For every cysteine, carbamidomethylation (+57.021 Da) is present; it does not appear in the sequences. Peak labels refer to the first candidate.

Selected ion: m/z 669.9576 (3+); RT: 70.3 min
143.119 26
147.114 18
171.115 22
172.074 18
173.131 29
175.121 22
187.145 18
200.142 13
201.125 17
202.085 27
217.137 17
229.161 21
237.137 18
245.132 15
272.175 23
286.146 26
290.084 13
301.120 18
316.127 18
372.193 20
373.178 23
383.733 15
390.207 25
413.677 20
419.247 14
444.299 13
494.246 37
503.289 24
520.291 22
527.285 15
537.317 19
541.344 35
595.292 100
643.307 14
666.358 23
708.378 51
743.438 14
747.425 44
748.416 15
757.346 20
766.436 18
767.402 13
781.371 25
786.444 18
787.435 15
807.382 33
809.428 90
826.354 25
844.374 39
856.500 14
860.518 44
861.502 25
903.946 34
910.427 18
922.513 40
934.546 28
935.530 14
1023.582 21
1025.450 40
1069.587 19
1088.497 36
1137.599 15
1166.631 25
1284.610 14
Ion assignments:
y1	147.114
b2	172.074
b3	301.120
y3-18	372.193
y3-17	373.178
y3	390.207
y4	503.289
y5	666.358
y6	781.371
y7	910.427
y8	1025.450
Putative IDs:
1. GNEFFCEVDEDYIQDK, probability 90%
Chemical formula: C87H122N20O33S | Calculated monoisotopic mass: 2006.8204 Da | Precursor error: +15.2 ppm | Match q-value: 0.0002 | From protein: Casein kinase II subunit beta (CSNK2B, P67870) | Residues: 18-33 | Protein's organism: Homo sapiens
Probable second peptide in the scan: VHYENNSPFLTITSMTR/3 at m/z 670.67, with y1 175.121, b2 237.137, y4 494.246, y5 595.292, y6 708.378, y7 809.428, b7 844.374, y8 922.513, y9 1069.587, b9 1088.497, y10 1166.631

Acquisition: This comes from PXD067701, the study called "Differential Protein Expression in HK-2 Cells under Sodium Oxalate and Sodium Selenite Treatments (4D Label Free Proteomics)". Taxonomy: Homo sapiens. Human proximal tubular HK-2 cells were exposed to sodium oxalate (with sodium selenite also studied) to investigate oxalate-induced injury and ferroptosis by label-free proteomics. These runs hold untreated HK-2 cells and sodium oxalate-treated cells, three replicates each. Recorded for this sample: strain: HK-2; material: cells. Digested with trypsin. Mass spectrometer: Q Exactive. Fragmentation method: HCD.